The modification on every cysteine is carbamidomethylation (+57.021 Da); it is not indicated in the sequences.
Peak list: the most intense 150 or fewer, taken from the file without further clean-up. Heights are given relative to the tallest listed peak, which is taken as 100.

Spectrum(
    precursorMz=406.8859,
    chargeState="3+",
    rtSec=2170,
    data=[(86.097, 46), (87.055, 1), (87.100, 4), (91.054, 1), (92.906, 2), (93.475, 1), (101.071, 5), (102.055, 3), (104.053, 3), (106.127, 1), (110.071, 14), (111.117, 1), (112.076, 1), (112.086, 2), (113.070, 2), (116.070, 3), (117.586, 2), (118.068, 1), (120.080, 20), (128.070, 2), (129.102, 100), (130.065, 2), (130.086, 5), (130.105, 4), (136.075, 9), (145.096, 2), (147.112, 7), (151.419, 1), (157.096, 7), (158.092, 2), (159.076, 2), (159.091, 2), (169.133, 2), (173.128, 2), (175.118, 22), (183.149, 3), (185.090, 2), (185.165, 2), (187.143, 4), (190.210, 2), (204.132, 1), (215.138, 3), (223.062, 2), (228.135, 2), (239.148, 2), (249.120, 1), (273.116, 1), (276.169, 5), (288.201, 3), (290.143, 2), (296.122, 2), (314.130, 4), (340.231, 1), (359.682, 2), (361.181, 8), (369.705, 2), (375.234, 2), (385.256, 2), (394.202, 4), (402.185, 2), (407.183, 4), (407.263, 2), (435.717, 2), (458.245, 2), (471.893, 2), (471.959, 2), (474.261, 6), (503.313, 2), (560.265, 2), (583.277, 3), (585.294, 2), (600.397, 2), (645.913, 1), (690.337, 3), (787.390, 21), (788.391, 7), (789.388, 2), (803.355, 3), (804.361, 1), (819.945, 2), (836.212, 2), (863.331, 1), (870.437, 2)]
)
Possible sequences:
- GVFKPSELADR	99%
Bonds covered: 8 of 10 | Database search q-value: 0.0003 | Protein match: Methylthioribose-1-phosphate isomerase (mtnA, A0A0K2GCA0) | Measured neutral mass: 1217.636 Da
Explained peaks: 175.12 -> y1 | 290.14 -> y2 | 361.18 -> y3 | 474.26 -> y4 | 690.34 -> y6 | 787.39 -> y7 | 394.20 -> y7++ | 458.25 -> y8++ | 157.10 -> b2 | 158.09 -> y1-NH3 | 273.12 -> y2-NH3 | 585.29 -> y5-H2O | 129.10 -> a2 | 276.17 -> a3 | 185.09 -> internal PS | 296.12 -> internal PSE-H2O | 314.13 -> internal PSE | 375.23 -> internal VFK | 86.10 -> immonium L/I | 102.06 -> immonium E | 112.09 -> immonium R-NH3 | 120.08 -> immonium F | 87.10 -> immonium L/I 13C | 130.11 -> a2 13C | 788.39 -> y7 13C | 789.39 -> y7 13C2

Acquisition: Sample organism: Nitrospira moscoviensis. Sample details: run type: fraction series; strain: M-1; genome: NZ_CP011801.1; material: cells; medium: NOB mineral salts medium with nitrite; setting: membrane bioreactor, steady state; extract: soluble protein fraction, high pH reversed-phase fractionated; fraction: high pH fraction 4. Digestion protease: trypsin. Spectra were acquired on Q Exactive.